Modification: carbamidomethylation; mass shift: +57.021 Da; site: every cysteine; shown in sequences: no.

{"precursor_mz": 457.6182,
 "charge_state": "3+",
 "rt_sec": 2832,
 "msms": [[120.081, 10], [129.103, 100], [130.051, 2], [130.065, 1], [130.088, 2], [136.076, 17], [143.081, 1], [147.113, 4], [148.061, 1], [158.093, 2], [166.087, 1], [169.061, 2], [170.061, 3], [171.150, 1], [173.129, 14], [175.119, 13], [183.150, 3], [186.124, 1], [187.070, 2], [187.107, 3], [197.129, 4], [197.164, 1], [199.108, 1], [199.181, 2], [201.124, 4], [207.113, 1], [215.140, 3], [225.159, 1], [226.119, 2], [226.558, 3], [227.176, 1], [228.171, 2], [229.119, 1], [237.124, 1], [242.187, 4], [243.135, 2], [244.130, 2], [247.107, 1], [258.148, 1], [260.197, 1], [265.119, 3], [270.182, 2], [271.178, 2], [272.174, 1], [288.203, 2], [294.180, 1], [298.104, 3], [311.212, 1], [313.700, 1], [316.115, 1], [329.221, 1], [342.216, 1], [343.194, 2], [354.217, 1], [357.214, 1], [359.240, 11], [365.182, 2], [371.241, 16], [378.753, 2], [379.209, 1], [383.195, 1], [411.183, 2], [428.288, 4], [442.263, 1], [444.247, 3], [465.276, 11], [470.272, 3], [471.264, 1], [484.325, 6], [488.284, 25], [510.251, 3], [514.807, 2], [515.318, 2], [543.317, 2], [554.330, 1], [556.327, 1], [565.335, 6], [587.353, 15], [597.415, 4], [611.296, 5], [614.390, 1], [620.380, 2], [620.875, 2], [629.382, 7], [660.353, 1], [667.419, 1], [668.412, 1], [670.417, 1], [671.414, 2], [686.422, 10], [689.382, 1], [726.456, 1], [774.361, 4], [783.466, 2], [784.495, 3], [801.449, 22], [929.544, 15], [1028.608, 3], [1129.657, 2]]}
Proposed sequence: IKTVKDVVEAIR 0.99
Modified residues: none | Mass error: +2.5 ppm | Bonds covered: 11 of 11 | Measured neutral mass: 1369.833 Da | Order not shown by the fragments: none
Fragment ions:
158.093  y1-NH3
175.119  y1
225.159  b2-NH3
242.187  b2
271.178  y2-NH3
288.203  y2
294.180  y5++
329.221  KTV internal
342.216  y3-NH3
359.240  y3
444.247  TVKD internal
465.276  y8++
470.272  y4-H2O
488.284  y4
514.807  y9++
556.327  y10-H2O++
565.335  y10++
587.353  y5
620.380  y11-H2O++
629.382  y11++
667.419  b6-H2O
668.412  y6-H2O
686.422  y6
784.495  b7
801.449  y7
929.544  y8
1028.608  y9
1129.657  y10
Probably co-isolated: EGELLPVR, 2+, precursor 456.76. Ions: b2 187.070, b3 316.115, y3 371.241, y4 484.325, y6 726.456

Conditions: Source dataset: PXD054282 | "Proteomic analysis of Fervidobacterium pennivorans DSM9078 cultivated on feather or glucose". The sample derives from Fervidobacterium pennivorans DSM 9078. Proteolysis was carried out with trypsin. Which instrument? Orbitrap Exploris 480.